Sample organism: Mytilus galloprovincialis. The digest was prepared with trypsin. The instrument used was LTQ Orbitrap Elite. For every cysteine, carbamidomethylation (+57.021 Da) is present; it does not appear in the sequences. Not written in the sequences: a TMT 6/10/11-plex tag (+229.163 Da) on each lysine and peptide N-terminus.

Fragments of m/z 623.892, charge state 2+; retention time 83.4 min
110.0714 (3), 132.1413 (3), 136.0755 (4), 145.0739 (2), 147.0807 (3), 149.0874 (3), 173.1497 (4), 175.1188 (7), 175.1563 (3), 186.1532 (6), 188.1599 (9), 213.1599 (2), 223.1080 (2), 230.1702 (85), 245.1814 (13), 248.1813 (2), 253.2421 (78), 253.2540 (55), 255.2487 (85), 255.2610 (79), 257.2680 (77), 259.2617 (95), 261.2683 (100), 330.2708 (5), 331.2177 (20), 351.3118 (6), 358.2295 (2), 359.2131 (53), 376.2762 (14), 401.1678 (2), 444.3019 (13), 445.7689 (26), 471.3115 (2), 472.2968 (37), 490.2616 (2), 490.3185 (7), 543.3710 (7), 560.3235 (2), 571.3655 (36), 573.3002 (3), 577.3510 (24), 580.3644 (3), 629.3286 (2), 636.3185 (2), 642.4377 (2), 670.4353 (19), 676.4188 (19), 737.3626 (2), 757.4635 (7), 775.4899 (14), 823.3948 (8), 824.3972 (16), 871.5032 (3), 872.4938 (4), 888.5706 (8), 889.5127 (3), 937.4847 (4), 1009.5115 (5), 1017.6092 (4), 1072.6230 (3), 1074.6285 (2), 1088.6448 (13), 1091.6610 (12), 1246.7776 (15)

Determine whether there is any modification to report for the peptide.
None.

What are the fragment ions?
y1 = 376.2762, y2 = 490.3185, y3 = 577.3510, y4 = 676.4188, y5 = 775.4899, y6 = 888.5706, b1 = 359.2131, b2 = 472.2968, b3 = 571.3655, b4 = 670.4353, b5 = 757.4635, b6 = 871.5032, y3-NH3 = 560.3235, a1 = 331.2177, a2 = 444.3019, a3 = 543.3710, a4 = 642.4377, prec = 1246.7776, tag ion = 230.1702

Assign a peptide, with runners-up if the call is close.
#1 EIVVSNK, 0.99

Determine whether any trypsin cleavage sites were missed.
Zero missed sites.